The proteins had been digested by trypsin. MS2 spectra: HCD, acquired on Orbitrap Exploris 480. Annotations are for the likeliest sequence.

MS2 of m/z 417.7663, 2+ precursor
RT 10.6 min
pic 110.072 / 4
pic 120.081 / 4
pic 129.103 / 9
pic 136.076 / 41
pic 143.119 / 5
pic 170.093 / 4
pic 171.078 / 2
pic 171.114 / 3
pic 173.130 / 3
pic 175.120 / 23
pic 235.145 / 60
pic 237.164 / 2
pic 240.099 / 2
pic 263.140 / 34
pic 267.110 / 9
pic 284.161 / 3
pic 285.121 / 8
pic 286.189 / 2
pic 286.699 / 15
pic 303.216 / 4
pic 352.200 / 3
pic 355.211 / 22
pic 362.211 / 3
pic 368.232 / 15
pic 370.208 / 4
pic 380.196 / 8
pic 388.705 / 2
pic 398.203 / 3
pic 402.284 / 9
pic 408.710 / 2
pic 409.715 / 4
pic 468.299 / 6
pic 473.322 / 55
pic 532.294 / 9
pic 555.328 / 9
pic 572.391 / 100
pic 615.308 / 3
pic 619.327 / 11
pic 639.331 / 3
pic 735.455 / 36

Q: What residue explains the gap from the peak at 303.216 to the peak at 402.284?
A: The gap comes to 99.068. The residue that fits is valine (V), residue mass 99.068.

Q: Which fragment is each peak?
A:
175.120,y1
303.216,y2
402.284,y3
473.322,y4
237.164,y4^2+
572.391,y5
286.699,y5^2+
735.455,y6
368.232,y6^2+
263.140,b2
362.211,b3
286.189,y2-17
235.145,a2
143.119,internal VA-28
171.114,internal VA
136.076,imm. Y

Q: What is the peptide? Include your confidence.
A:
1. VYVAVKR (confidence 0.99)

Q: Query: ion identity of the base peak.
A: m/z 572.391 = y5; the last 5 residues (VAVKR), charge 1+.

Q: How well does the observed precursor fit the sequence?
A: The calculated m/z is 417.7634, so the error is +6.9 ppm.